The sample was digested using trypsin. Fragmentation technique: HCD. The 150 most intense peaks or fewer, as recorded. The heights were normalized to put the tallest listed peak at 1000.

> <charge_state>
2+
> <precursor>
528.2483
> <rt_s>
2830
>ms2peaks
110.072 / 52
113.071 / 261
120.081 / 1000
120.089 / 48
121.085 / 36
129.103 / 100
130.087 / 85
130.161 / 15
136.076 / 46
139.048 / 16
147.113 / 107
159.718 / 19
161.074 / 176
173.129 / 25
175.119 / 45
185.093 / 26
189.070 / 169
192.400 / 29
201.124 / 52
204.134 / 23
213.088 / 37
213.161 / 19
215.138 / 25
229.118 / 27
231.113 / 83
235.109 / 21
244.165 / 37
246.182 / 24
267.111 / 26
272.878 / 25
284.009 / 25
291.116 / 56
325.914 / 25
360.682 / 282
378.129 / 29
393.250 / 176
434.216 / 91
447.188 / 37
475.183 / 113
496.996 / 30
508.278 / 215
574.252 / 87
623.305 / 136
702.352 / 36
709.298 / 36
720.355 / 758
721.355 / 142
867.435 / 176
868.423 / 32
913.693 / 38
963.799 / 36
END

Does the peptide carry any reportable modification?
Yes, the peptide carries deamidation on N6.

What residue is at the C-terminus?
Lysine (K).

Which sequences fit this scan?
GMFPDN[Deamidated]FVK (confidence 99%)

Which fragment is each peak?
120.081 F immonium; 121.085 F immonium isotope; 129.103 y(1)-H2O; 130.087 y(1)-NH3; 147.113 y(1); 161.074 a(2); 185.093 internal-PD-CO; 189.070 b(2); 213.088 internal-PD; 246.182 y(2); 360.682 y(6)++; 378.129 internal-DN[Deamidated]F; 393.250 y(3); 434.216 y(7)++; 475.183 internal-FPDN[Deamidated]; 508.278 y(4); 574.252 internal-PDN[Deamidated]FV; 623.305 y(5); 702.352 y(6)-H2O; 720.355 y(6); 721.355 y(6) isotope; 867.435 y(7)

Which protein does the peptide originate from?
CD2-associated protein (CD2AP, Q9Y5K6), residues 47 to 55.

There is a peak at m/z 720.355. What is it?
Assignment for m/z 720.355: y(6), i.e. the last 6 residues (PDNFVK), charge 1+.

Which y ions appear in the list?
y1, y2, y3, y4, y5, y6 and y7.

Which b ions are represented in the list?
b2.